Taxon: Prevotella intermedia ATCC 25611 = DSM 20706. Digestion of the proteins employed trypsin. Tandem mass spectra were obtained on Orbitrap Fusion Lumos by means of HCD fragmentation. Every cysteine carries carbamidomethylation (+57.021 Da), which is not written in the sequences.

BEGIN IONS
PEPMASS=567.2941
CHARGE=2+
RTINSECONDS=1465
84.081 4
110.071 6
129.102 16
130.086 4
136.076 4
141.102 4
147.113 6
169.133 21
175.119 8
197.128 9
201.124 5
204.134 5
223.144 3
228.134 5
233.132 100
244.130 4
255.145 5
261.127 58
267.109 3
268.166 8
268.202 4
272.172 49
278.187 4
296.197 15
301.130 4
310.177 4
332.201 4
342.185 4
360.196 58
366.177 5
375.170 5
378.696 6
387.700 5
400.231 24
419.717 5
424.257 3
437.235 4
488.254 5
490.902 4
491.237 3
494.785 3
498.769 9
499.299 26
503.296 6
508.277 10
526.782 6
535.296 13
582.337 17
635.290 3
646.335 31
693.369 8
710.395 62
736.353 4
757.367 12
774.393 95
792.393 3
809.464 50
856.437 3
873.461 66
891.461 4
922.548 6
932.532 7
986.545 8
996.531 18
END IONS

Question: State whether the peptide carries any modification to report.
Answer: Yes. On the peptide: oxidation on M1 and oxidation on M5.

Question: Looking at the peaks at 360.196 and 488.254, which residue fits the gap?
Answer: Gap: 128.058 | Match: glutamine (Q) | Residue mass: 128.059

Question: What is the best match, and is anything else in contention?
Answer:
- M[Oxidation]LVQM[Oxidation]VQPR - 0.99

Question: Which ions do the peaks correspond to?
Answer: 175.12 = y1; 197.13 = b2-CH4SO; 228.13 = int. VQ; 233.13 = a2; 255.15 = y2-NH3; 261.13 = b2; 272.17 = y2; 296.20 = b3-CH4SO; 332.20 = a3; 342.19 = b3-H2O; 360.20 = b3; 375.17 = int. VQM[Oxidation]; 387.70 = y6²⁺; 400.23 = y3; 424.26 = b4-CH4SO; 437.24 = y7²⁺; 488.25 = b4; 499.30 = y4; 535.30 = prec-CH4SO²⁺; 582.34 = y5-CH4SO; 635.29 = b5; 646.34 = y5; 710.40 = y6-CH4SO; 757.37 = y6-NH3; 774.39 = y6; 809.46 = y7-CH4SO; 856.44 = y7-NH3; 873.46 = y7; 922.55 = y8-CH4SO; 986.55 = y8

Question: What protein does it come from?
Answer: O-methyltransferase (CTM59_10785, A0A2M8TIG2), residues 50 to 58; the same sequence is also encoded elsewhere (other genes: 11).

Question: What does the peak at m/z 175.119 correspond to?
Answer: At m/z 175.119: y1, corresponding to the last residue (R), charge 1+.